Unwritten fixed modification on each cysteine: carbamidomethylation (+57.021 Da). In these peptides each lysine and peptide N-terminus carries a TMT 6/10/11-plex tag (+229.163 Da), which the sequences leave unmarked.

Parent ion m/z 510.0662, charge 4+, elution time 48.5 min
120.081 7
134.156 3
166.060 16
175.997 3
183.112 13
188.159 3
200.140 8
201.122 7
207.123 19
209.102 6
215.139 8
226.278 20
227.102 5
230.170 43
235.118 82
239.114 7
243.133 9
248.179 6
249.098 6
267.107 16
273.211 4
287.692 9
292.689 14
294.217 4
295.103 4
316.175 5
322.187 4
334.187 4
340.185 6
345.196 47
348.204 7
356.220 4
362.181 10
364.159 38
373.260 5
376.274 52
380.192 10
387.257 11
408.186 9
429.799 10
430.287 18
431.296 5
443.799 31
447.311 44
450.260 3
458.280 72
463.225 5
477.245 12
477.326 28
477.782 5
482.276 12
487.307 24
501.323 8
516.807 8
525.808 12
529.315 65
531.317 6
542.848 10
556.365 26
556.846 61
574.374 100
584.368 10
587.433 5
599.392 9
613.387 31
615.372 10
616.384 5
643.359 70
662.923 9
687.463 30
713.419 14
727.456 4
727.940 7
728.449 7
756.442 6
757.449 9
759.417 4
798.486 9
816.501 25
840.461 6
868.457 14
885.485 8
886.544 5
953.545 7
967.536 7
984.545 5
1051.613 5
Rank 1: KWLPELVEHAK
Chance of being right: 99%
Elemental formula: C88[13C]12H160N19[15N]3O22 | Calculated mass: 2036.2391 Da | Precursor error: -1.7 ppm | Bonds covered: 9 of 10 | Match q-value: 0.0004 | Protein match: Methylmalonate-semialdehyde/malonate-semialdehyde dehydrogenase [acylating], mitochondrial (ALDH6A1, Q02252) | Organism: Homo sapiens | Measured neutral mass: 2036.236 Da
Fragment ions: 556.85 = b5++, 376.27 = y1, 447.31 = y2, 230.17 = whole tag, 443.80 = b3++, 613.39 = b6++, 430.29 = y2-NH3, 292.69 = y3++, 713.42 = y4, 387.26 = b2++, 584.37 = y3, 662.92 = b7++, 348.20 = y4-H2O++, 340.19 = internal-LPE, 587.43 = b1, 294.22 = b1++

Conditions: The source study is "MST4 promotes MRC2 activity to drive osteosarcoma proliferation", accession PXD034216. The sample analysed here came from Homo sapiens. Sample conditions: strain: SaOS-2; material: osteosarcoma cells; tmt mix: MST4 overexpression and empty vector control, three replicates each. Digest: trypsin. For these measurements the instrument was Orbitrap Fusion and fragmentation was done by HCD.